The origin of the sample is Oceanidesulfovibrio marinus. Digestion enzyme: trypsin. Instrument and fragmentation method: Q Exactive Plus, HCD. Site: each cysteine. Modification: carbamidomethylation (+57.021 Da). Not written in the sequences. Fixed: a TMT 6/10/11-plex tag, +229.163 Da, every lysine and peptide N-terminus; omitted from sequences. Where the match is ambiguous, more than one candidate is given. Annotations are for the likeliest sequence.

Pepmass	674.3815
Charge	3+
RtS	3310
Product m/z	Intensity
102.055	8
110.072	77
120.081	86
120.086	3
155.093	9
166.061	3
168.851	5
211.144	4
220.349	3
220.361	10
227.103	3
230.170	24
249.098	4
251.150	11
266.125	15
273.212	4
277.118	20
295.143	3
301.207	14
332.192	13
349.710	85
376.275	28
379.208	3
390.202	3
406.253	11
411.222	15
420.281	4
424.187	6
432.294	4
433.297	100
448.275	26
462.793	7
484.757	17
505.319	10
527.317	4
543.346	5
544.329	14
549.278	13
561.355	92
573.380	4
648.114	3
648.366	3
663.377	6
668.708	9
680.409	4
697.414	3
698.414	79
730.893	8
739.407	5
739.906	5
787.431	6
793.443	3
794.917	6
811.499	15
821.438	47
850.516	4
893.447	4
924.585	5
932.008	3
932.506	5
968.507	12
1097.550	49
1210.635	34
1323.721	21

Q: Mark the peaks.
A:
* 376.275 = y1
* 433.297 = y2
* 561.355 = y3
* 698.414 = y4
* 349.710 = y4^2
* 811.499 = y5
* 406.253 = y5^2
* 924.585 = y6
* 462.793 = y6^2
* 527.317 = y7^2
* 787.431 = y11^2
* 301.207 = b1
* 448.275 = b2
* 821.438 = b5
* 968.507 = b6
* 1097.550 = b7
* 1210.635 = b8
* 1323.721 = b9
* 730.893 = b10^2
* 794.917 = b11^2
* 543.346 = y3-18
* 544.329 = y3-17
* 273.212 = a1
* 420.281 = a2
* 793.443 = a5
* 668.708 = prec-17^3
* 227.103 = int(PE)
* 251.150 = int(IH)
* 266.125 = int(HQ)
* 277.118 = int(EF)
* 295.143 = int(FF)
* 379.208 = int(IHQ)
* 390.202 = int(FEL)
* 424.187 = int(EFF)
* 102.055 = imm E
* 110.072 = imm H
* 120.081 = imm F
* 230.170 = tag ion

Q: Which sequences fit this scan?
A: AFPEFFELIHQGK 99%

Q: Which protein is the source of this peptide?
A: HTH merR-type domain-containing protein (DQK91_03845, A0A6P1ZL34), residues 28 to 40.

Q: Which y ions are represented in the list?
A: y1, y2, y3, y4, y5, y6, y7 and y11.